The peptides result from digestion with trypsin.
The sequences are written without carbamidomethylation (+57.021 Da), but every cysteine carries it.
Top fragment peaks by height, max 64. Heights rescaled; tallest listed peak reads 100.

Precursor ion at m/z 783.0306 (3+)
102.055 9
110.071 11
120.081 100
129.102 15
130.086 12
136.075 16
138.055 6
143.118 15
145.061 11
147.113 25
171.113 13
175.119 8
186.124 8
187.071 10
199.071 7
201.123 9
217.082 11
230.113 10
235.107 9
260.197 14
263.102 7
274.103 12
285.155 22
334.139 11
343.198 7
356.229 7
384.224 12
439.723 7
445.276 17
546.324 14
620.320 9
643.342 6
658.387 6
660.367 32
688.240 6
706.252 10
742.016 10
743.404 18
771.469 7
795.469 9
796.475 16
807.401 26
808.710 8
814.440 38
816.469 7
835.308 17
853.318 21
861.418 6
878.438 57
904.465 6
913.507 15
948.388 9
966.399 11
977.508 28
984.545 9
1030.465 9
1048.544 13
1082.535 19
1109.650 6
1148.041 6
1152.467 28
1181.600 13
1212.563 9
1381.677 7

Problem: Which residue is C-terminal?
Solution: K, lysine.

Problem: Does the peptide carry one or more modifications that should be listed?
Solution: Yes. Modification list: oxidation on M16.

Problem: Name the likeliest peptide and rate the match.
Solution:
#1 SGESEDTFIADFAVAM(+15.99)NTGQIK	99%

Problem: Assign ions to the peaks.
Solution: 102.055 = Imm-E | 120.081 = Imm-F | 129.102 = y1-H2O | 130.086 = y1-NH3 | 143.118 = internal AV-CO | 145.061 = b2 | 147.113 = y1 | 171.113 = internal AV | 187.071 = internal GE | 199.071 = internal ES-H2O | 217.082 = internal ES | 235.107 = internal DF-CO | 260.197 = y2 | 263.102 = internal DF | 274.103 = b3 | 334.139 = internal ADF | 439.723 = y8^2+ | 445.276 = y4 | 546.324 = y5 | 643.342 = y6-NH3 | 660.367 = y6 | 688.240 = b7-H2O | 706.252 = b7 | 743.404 = y7-CH4SO | 807.401 = y7 | 814.440 = y8-CH4SO | 835.308 = b8-H2O | 853.318 = b8 | 861.418 = y8-NH3 | 878.438 = y8 | 913.507 = y9-CH4SO | 948.388 = b9-H2O | 966.399 = b9 | 977.508 = y9 | 984.545 = y10-CH4SO | 1048.544 = y10 | 1152.467 = b11 | 1381.677 = y13

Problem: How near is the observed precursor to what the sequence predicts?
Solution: The calculated m/z is 783.0301, so the error is +0.6 ppm.